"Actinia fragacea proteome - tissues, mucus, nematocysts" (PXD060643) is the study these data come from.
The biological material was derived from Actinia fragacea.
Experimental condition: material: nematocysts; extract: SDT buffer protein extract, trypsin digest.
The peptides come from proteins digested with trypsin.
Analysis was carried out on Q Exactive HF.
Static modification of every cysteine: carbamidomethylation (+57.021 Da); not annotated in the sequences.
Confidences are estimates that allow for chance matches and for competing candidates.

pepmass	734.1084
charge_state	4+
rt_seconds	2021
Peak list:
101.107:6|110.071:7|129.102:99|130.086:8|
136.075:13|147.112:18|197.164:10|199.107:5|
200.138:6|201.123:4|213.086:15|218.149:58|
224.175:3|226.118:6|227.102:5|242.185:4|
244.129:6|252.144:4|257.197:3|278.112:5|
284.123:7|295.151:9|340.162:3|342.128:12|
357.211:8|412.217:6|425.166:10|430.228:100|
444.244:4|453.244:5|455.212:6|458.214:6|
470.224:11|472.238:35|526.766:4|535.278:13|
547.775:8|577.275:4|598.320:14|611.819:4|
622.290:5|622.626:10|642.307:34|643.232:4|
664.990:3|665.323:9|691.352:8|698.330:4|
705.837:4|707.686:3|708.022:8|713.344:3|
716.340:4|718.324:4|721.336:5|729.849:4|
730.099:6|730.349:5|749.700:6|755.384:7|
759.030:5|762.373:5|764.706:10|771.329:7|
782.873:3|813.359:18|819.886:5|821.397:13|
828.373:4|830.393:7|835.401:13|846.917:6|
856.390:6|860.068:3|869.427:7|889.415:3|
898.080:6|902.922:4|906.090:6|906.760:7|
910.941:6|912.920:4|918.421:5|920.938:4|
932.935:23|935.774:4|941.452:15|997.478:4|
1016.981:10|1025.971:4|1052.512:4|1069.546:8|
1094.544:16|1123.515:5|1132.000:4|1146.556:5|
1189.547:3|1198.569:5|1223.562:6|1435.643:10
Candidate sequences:
1. KIDDPEDKKPEDWDKPQNIPDPDAK	99%
Modifications: none
Molecular formula: C128H197N33O46
Mass error: -1.6 ppm
Intensity explained: 79%
Bond coverage: 18 of 24
Order not shown by the fragments: P5-E6, P10-E11, W13-D14, P16-Q17, P20-D21, P22-D23
Assigned peaks: 147.112 -> y1, 218.149 -> y2, 430.228 -> y4, 642.307 -> y6, 755.384 -> y7, 869.427 -> y8, 1094.544 -> y10, 547.775 -> y10++, 611.819 -> y11++, 762.373 -> y13++, 819.886 -> y14++, 932.935 -> y16++, 622.290 -> y16+++, 664.990 -> y17+++, 707.686 -> y18+++, 821.397 -> y21+++, 898.080 -> y23+++, 935.774 -> y24+++, 242.185 -> b2, 357.211 -> b3, 472.238 -> b4, 698.330 -> b6, 813.359 -> b7, 941.452 -> b8, 1069.546 -> b9, 535.278 -> b9++, 705.837 -> b12++, 856.390 -> b14++, 1146.556 -> b19++, 764.706 -> b19+++, 835.401 -> b21+++, 906.090 -> b23+++, 129.102 -> y1-H2O, 130.086 -> y1-NH3, 200.138 -> y2-H2O, 201.123 -> y2-NH3, 412.217 -> y4-H2O, 224.175 -> b2-H2O, 455.212 -> b4-NH3, 1052.512 -> b9-NH3, 526.766 -> b9-NH3++, 101.107 -> a1, 444.244 -> a4, 729.849 -> precursor-NH3++++, 199.107 -> internal-PE-CO, 213.086 -> internal-DP, 226.118 -> internal-PQ, 227.102 -> internal-PE, 244.129 -> internal-DK, 257.197 -> internal-KK, 284.123 -> internal-PDA, 340.162 -> internal-PQN, 342.128 -> internal-DPE, 425.166 -> internal-PDPD, 453.244 -> internal-PQNI, 470.224 -> internal-PEDK, 598.320 -> internal-PEDKK, 643.232 -> internal-PEDWD, 665.323 -> internal-PQNIPD, 771.329 -> internal-PEDWDK, 622.626 -> y16+++ M+1, 730.099 -> precursor-NH3++++ M+1, 730.349 -> precursor-NH3++++ M+2